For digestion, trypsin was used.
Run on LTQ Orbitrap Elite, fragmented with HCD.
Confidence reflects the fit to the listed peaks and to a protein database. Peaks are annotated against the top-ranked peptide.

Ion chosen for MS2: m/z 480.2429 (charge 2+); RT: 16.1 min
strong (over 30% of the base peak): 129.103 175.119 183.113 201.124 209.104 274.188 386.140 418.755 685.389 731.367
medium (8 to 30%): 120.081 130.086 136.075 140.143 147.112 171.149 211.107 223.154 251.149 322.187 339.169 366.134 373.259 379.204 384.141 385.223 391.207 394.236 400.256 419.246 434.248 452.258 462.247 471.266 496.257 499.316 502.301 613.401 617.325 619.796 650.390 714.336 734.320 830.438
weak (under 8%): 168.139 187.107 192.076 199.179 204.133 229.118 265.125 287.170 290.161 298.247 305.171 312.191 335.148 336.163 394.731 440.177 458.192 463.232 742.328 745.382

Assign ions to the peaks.
m/z 175.119: y1 +R
m/z 274.188: y2 +V
m/z 373.259: y3 +V
m/z 502.301: y4 +E
m/z 617.325: y5 +D
m/z 731.367: y6 +N
m/z 830.438: y7 +V
m/z 229.118: b2 +EV
m/z 458.192: b4 +ND
m/z 714.336: y6-NH3
m/z 211.107: b2-H2O
m/z 440.177: b4-H2O
m/z 201.124: a2

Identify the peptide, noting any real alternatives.
1. EVNDEVVR [99%]

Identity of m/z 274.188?
The peak at m/z 274.188 is assigned to y2, which represents the last 2 residues (VR), charge 1+.

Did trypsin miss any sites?
No missed sites.

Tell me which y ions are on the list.
y1, y2, y3, y4, y5, y6 and y7.

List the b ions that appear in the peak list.
b2 and b4.